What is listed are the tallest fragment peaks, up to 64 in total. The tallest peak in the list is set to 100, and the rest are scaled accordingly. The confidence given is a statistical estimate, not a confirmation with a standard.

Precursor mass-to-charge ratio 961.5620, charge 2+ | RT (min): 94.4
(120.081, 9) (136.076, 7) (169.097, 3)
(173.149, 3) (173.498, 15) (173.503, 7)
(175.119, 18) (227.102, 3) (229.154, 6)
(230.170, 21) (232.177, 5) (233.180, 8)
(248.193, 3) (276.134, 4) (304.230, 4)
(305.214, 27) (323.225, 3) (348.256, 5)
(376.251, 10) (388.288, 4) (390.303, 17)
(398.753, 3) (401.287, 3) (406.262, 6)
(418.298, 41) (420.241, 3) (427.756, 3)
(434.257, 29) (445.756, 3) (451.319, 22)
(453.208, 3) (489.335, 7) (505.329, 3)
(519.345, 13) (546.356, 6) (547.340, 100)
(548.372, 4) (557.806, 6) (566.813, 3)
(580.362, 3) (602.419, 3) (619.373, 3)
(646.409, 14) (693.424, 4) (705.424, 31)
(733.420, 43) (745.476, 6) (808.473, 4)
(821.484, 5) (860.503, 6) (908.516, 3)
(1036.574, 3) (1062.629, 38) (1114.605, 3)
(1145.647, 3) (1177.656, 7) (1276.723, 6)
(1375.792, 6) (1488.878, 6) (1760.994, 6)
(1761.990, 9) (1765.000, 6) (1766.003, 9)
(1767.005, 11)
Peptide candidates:
  (+304.21)-EIVVDGQSYLLLIR (firm)
Modifications: a TMTpro tag on the N-terminus
Chemical formula: C82[13C]7H149N19[15N]2O25
Monoisotopic mass: 1921.1209 Da
Backbone bonds with an ion: 7 of 13
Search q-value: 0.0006
Order taken from the database: G6-L11
Assignments: y1 +R 175.119 | y3 +LI 401.287 | y9 1062.629 | y10 +D 1177.656 | y11 +V 1276.723 | y12 +V 1375.792 | y13 +I 1488.878 | b1 +(+304.21)-E 434.257 | b2 +I 547.340 | b3 +V 646.409 | b4 +V 745.476 | b5 +D 860.503 | b8-H2O 1114.605 | a1 406.262 | a2 519.345 | imm(Y) 136.076 | intact tag 305.214

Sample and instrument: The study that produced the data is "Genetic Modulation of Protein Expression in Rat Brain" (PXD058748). The analysed material came from Rattus norvegicus. Conditions of this sample: material: whole brain. Enzyme: trypsin. MS instrument: Orbitrap Fusion | fragmentation: HCD.